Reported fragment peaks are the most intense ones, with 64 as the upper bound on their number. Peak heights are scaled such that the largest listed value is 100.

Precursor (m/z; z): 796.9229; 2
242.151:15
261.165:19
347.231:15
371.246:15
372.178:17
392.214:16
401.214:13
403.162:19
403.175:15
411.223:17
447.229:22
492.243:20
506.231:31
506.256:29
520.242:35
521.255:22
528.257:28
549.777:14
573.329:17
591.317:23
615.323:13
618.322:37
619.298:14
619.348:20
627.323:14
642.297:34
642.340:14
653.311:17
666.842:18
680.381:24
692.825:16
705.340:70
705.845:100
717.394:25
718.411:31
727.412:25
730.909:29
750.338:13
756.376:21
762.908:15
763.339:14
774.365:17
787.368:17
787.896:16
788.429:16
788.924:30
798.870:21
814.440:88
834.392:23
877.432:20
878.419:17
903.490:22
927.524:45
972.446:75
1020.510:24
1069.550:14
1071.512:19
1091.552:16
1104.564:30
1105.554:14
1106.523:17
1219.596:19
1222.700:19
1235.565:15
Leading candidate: FLIDSNGQVITTER
Posterior probability: 0.90
Alternative assignments: none
Modified residues: none
Molecular formula: C69H113N19O24
Monoisotopic mass: 1591.8206 Da
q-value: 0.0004
Protein match: Protocadherin Fat 3 (FAT3, Q8TDW7)
Taxon: Homo sapiens
Neutral mass: 1591.831 Da
Fragment assignments: y4+ (506.256), y5+ (619.348), y12++ (666.842), y6+ (718.411), y8+ (903.490), y10+ (1104.564), y11+ (1219.596)

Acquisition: The sample was taken from Homo sapiens. Sample details: material: cerebral cortex; clinical group: chronic traumatic encephalopathy; extract: sarkosyl-insoluble fraction. Enzyme used for proteolysis: trypsin. Instrument of acquisition: timsTOF Pro.